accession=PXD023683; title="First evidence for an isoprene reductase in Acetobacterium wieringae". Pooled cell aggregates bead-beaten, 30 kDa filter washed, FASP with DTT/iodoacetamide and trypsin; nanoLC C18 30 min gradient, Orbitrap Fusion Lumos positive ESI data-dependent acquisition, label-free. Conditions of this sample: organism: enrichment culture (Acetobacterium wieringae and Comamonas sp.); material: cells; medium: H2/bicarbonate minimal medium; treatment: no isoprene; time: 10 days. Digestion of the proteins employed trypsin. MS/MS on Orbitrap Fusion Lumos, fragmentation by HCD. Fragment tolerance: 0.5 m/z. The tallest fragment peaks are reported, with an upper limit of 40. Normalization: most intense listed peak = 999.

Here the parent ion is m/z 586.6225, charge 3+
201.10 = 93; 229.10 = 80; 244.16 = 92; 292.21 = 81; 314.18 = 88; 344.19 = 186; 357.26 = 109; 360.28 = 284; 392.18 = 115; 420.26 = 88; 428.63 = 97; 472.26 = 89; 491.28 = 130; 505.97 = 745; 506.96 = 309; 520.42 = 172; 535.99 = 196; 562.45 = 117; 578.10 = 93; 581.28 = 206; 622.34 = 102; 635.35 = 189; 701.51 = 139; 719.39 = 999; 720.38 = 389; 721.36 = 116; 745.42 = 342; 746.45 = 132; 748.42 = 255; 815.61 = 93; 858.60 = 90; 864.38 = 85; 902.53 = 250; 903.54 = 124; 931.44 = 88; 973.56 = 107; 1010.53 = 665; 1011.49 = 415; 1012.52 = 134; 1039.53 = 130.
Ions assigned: 244.16 is b2, 357.26 is b3, 360.28 is y7²⁺, 420.26 is y4, 428.63 is y8²⁺, 472.26 is b4, 491.28 is y5, 505.97 is y10²⁺, 520.42 is b9²⁺, 562.45 is y11²⁺, 622.34 is y6, 635.35 is b5, 701.51 is y13²⁺, 719.39 is y7, 720.38 is y7+i, 748.42 is b6, 815.61 is y15²⁺, 902.53 is b8, 903.54 is b8+i, 1010.53 is y10, 1011.49 is y10+i, 1039.53 is b9
First choice: KDIDYIPGHPMAGSEK [secure, 99%]
Modified residues: none
Molecular formula: C77H120N20O25S
Error: +0.1 ppm
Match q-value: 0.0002
Order not fixed by the main ion series: P7-G8, G13-K16